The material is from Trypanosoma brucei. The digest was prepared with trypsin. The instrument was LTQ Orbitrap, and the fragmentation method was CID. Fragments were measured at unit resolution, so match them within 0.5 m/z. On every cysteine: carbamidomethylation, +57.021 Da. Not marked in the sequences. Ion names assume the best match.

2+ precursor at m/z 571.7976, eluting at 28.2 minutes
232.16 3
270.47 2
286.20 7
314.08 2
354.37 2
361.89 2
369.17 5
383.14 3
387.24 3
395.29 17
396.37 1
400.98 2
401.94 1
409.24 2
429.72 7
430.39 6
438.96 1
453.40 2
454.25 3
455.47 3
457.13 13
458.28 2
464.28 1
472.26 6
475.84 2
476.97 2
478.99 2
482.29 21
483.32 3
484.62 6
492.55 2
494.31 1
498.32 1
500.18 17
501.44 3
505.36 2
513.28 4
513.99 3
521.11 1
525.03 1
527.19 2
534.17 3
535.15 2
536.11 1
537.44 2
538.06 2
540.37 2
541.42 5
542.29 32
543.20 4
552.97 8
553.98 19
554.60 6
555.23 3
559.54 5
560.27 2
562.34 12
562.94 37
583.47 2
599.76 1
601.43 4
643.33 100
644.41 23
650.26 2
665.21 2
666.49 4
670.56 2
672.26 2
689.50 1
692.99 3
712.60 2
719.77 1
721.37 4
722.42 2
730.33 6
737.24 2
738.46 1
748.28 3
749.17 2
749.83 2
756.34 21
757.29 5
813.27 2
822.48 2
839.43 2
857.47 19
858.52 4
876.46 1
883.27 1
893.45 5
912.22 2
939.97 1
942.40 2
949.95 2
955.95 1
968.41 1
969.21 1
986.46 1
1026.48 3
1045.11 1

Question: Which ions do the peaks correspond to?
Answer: 232.16 = y2; 286.20 = b3; 369.17 = b4-H2O; 387.24 = b4; 395.29 = y3; 396.37 = y3 13C; 482.29 = b5-H2O; 483.32 = b5-H2O 13C; 500.18 = b5; 542.29 = y4; 543.20 = y4 13C; 562.94 = p-H2O 2+; 583.47 = b6-H2O; 601.43 = b6; 643.33 = y5; 644.41 = y5 13C; 730.33 = b7-H2O; 748.28 = b7; 749.17 = b7 13C; 756.34 = y6; 757.29 = y6 13C; 839.43 = y7-H2O; 857.47 = y7; 858.52 = y7 13C; 893.45 = b8-H2O; 1026.48 = y9-NH3

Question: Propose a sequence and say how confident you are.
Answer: VGETITFYGR - high

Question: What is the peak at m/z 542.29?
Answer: m/z 542.29: y4, the last 4 residues (FYGR), charge 1+.